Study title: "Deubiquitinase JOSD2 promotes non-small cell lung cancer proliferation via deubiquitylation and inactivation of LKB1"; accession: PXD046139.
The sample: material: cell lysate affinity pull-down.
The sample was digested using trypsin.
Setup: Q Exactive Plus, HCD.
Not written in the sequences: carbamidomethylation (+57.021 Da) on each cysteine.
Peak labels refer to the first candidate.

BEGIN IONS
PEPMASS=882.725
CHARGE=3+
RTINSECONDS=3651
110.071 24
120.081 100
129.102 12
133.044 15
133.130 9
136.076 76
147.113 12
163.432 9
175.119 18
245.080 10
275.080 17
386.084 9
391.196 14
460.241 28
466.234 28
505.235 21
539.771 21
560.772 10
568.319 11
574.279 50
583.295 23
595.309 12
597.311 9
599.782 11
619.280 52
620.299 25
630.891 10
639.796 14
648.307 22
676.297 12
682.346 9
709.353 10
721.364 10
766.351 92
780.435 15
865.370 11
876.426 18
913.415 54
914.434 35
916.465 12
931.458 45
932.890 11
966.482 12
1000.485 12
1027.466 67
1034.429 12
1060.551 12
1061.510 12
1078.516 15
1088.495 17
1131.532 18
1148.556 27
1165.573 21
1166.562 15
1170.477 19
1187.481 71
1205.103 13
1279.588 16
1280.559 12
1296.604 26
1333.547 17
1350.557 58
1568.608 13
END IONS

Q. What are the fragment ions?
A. 175.12 = y1+, 391.20 = y3+, 505.24 = y4+, 619.28 = y5+, 766.35 = y6+, 913.42 = y7+, 1027.47 = y8+, 1187.48 = y9+, 1350.56 = y10+, 1568.61 = y12+, 931.46 = b9+, 466.23 = b9++, 1078.52 = b10+, 539.77 = b10++, 1165.57 = b11+, 583.30 = b11++, 1296.60 = b12+, 1170.48 = y9-NH3+, 1333.55 = y10-NH3+, 914.43 = b9-NH3+, 1061.51 = b10-NH3+, 1148.56 = b11-NH3+, 574.28 = b11-H2O++, 1279.59 = b12-NH3+, 639.80 = b12-H2O++, 275.08 = int(CN), 595.31 = int(PPTGLE), 110.07 = Imm-H, 120.08 = Imm-F, 133.04 = Imm-C(cam), 136.08 = Imm-Y

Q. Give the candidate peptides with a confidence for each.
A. QAHPPTGLEFSMYCNFFNNSER
Estimated confidence: almost certain, 99%
Alternatives: none found

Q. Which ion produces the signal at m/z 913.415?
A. Ion y7+ is the peak at m/z 913.415: the last 7 residues (FFNNSER), charge 1+.

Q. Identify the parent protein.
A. Cleavage and polyadenylation specificity factor subunit 1 (CPSF1, Q10570), residues 7 to 28.